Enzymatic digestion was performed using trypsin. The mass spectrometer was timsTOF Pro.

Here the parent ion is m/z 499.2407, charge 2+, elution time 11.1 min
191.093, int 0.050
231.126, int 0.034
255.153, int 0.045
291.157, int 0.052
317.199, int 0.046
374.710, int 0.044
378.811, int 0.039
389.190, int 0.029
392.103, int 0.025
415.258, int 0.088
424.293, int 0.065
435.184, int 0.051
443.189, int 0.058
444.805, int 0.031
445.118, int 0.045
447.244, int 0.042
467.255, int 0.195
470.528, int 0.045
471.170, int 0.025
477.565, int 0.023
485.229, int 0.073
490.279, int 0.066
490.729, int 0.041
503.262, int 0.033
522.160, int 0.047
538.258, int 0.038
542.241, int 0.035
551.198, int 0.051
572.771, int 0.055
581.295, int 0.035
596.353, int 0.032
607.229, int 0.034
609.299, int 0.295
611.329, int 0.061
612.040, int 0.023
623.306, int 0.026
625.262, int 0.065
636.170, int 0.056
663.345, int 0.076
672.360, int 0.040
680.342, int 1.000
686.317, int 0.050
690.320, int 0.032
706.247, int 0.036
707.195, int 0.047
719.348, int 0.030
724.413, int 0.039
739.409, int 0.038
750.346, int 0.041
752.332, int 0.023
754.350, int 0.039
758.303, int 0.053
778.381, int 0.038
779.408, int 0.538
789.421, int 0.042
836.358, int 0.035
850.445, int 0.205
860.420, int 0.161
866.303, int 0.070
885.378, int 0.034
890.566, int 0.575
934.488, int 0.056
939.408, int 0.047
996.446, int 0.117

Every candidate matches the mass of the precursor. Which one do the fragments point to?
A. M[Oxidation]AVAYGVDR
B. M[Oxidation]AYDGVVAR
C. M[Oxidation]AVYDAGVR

M[Oxidation]AVAYGVDR, choice A.

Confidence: 90%
Interpreted peaks: [(389.190, "b4"), (490.729, "p-17^2"), (609.299, "y5"), (680.342, "y6"), (690.320, "b7-18"), (779.408, "y7"), (850.445, "y8")]